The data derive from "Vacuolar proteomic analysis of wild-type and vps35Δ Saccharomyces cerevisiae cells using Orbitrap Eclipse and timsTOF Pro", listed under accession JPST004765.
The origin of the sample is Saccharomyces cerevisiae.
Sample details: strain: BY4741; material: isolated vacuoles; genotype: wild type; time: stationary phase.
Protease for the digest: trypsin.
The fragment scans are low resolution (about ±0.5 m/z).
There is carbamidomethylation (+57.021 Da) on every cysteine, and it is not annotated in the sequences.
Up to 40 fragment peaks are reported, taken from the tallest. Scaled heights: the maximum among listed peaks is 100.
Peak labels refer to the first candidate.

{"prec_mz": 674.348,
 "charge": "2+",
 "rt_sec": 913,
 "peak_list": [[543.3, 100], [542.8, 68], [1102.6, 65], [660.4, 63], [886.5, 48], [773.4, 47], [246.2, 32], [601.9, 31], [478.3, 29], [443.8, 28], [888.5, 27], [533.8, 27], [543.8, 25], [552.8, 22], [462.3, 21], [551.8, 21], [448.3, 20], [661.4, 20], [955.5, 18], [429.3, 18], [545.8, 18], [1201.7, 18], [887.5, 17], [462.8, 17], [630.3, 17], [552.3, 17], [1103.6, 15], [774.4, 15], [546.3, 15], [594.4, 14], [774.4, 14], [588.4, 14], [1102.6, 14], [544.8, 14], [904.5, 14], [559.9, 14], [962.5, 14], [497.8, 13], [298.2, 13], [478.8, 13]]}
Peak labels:
246.2,y2 +VQ
462.3,y4 +SE
448.3,b3 +QYR
660.4,b5 +PD
773.4,b6 +I
886.5,b7 +I
443.8,b7^2
1102.6,b9 +SE
551.8,b9^2
1201.7,b10 +V
955.5,b8-H2O
661.4,b5 13C
774.4,b6 13C
887.5,b7 13C
1103.6,b9 13C
Possible sequences:
* QYRPDIISEVQ - firm
Modifications: none
Theoretical neutral mass: 1346.6830 Da
Source protein: Vacuolar basic amino acid transporter VSB1 (VSB1, P53273)
Measured neutral mass: 1346.681 Da
Specificity: one end was not made by the enzyme
Residues whose order the peaks leave open: Q1-R3, P4-D5, S8-E9